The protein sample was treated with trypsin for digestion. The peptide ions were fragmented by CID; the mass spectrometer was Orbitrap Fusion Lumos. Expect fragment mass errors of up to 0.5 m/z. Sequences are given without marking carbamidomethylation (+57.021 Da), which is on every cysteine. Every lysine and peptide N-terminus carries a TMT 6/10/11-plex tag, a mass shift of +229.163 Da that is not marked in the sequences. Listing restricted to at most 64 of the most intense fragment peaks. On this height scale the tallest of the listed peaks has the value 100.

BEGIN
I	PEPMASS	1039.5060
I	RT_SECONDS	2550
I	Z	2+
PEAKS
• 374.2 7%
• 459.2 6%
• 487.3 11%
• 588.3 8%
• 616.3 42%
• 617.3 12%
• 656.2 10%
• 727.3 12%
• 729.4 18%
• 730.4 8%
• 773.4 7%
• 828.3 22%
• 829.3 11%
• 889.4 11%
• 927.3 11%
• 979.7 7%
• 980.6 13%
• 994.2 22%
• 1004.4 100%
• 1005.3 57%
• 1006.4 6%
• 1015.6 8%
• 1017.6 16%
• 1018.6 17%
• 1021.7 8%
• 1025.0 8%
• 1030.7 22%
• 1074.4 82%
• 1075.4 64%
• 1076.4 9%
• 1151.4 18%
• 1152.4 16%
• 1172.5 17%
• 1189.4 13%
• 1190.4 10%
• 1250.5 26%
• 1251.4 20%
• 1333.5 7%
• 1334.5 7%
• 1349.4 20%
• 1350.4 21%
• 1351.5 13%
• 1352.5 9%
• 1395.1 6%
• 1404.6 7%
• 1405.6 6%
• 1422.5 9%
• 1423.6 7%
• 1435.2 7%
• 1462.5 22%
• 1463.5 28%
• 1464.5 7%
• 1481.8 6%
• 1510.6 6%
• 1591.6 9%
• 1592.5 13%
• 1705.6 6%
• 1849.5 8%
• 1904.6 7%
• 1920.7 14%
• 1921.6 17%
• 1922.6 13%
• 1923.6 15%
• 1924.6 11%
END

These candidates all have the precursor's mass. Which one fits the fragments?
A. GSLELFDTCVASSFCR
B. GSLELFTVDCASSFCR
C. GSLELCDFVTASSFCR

Result: C, GSLELCDFVTASSFCR. Matched b and y ion counts: 11 for A, 12 for B and 19 for C.

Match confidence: high
Fragment assignments:
- 374.2: b2+
- 459.2: a3+
- 487.3: b3+
- 588.3: a4+
- 616.3: b4+
- 617.3: b4+ isotope
- 656.2: y5+
- 727.3: y6+
- 729.4: b5+
- 730.4: b5+ isotope
- 828.3: y7+
- 829.3: y7+ isotope
- 889.4: b6+
- 927.3: y8+
- 1004.4: b7+
- 1005.3: b7+ isotope
- 1030.7: precursor-H2O++
- 1074.4: y9+
- 1075.4: y9+ isotope
- 1151.4: b8+
- 1152.4: b8+ isotope
- 1189.4: y10+
- 1190.4: y10+ isotope
- 1250.5: b9+
- 1251.4: b9+ isotope
- 1333.5: b10-H2O+
- 1349.4: y11+
- 1350.4: y11+ isotope
- 1404.6: b11-H2O+
- 1422.5: b11+
- 1423.6: b11+ isotope
- 1462.5: y12+
- 1591.6: y13+